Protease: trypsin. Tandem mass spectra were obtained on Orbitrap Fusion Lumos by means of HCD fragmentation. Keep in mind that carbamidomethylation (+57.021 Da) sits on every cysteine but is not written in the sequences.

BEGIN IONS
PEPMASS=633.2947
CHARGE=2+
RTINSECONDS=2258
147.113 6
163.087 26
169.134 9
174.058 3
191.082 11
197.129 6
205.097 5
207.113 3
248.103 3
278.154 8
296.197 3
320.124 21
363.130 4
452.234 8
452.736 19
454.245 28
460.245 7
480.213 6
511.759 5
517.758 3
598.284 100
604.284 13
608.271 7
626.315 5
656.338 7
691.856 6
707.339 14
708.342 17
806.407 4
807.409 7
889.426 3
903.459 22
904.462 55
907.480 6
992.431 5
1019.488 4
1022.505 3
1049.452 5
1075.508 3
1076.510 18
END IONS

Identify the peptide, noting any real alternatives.
[+43.0058]-FGDPVVQSDMK [85%]

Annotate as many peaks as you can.
147.113  y1
163.087  a1
191.082  b1
248.103  b2
278.154  y2
296.197  internal PVV
363.130  b3
452.234  y8(2+)
480.213  y4
608.271  y5
626.315  internal PVVQSD
707.339  y6
806.407  y7
903.459  y8
1075.508  y10

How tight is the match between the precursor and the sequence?
A theoretical m/z of 633.2952 puts the error at -0.7 ppm.